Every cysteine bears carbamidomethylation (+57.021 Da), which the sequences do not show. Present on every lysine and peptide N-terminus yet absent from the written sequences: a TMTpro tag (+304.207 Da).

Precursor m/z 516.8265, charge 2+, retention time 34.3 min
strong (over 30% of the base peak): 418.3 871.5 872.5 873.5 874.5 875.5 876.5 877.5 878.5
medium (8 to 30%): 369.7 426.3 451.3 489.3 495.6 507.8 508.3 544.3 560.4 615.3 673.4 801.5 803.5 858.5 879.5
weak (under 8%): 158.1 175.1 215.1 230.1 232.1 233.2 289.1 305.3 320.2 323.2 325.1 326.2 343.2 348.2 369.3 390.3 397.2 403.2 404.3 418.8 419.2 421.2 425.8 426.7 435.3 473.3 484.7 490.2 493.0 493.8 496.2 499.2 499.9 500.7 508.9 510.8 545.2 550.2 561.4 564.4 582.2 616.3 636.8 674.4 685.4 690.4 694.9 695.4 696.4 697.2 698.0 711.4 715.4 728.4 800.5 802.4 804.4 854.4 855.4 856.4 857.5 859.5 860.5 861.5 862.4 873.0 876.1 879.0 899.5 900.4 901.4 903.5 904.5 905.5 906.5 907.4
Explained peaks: 158.1 [y1-NH3] | 175.1 [y1] | 215.1 [y2-NH3] | 232.1 [y2] | 343.2 [y3-NH3] | 390.3 [a1] | 418.3 [b1] | 473.3 [y4] | 489.3 [b2] | 490.2 [b2 M+1] | 507.8 [prec-H2O^2] | 544.3 [y5] | 545.2 [y5 M+1] | 560.4 [b3] | 561.4 [b3 M+1] | 615.3 [y6] | 616.3 [y6 M+1] | 673.4 [b4] | 674.4 [b4 M+1] | 801.5 [b5] | 802.4 [b5 M+1] | 858.5 [b6]
Top hit: LAALQGR
Probability correct: 99%
Next best: none found
Modifications: only the fixed ones
Chemical formula: C39[13C]7H82N12[15N]2O12
Precursor error: -2.7 ppm
Backbone bonds with an ion: 6 of 6
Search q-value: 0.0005
Measured neutral mass: 1031.638 Da

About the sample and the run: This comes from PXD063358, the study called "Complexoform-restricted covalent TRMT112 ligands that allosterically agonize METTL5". Derived from Homo sapiens. Chemical proteomic (activity-based protein profiling) study of bicyclopyrrolidine acrylamide stereoprobes to find proteins they engage stereoselectively in human cancer cells, leading to a TRMT112 ligand that acts only in the METTL5 complex. These runs are fractions of one TMT multiplex from protein-directed ABPP in Ramos cells pretreated with non-alkyne competitors or DMSO and then with stereomatched alkyne probes. Digest: trypsin. The spectra were recorded with CID fragmentation. Fragments were measured at unit resolution, so match them within 0.5 m/z.